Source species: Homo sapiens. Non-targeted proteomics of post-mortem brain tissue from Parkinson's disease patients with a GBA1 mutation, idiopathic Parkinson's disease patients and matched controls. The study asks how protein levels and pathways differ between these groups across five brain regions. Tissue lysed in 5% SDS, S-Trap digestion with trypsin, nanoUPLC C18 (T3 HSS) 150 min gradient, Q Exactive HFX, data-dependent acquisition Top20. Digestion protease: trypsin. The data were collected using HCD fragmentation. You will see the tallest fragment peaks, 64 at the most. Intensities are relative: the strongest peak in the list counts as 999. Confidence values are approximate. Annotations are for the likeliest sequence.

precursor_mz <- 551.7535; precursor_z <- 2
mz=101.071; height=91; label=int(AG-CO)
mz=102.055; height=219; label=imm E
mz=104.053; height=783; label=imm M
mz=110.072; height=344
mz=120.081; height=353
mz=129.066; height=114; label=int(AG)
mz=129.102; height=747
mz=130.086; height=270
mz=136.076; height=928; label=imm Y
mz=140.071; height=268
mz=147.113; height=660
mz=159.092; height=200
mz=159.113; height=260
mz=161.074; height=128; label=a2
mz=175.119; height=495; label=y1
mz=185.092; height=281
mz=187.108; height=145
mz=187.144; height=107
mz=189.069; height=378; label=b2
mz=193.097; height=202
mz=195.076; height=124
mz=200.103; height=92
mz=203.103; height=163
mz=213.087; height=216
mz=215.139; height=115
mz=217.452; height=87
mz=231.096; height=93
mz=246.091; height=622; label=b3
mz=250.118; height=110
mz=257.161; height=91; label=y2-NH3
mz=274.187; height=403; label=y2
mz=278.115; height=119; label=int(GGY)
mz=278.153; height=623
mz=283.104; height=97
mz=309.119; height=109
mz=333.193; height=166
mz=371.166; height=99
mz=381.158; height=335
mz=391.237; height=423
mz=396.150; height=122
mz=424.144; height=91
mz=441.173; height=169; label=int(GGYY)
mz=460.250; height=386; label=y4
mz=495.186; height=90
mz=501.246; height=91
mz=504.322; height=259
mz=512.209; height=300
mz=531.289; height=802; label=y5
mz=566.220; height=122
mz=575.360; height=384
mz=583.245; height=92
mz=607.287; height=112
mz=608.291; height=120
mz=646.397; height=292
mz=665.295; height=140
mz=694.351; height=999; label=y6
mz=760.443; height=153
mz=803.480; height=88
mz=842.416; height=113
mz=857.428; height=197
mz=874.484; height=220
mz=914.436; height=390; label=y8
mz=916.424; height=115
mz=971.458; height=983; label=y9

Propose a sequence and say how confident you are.
MGGYYAGEVR, 99%

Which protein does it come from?
Apical junction component 1 homolog (AJM1, C9J069), residues 323 to 332.

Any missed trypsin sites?
No.

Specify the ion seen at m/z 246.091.
The peak at m/z 246.091 is the ion b3, which here means the first 3 residues (MGG), charge 1+.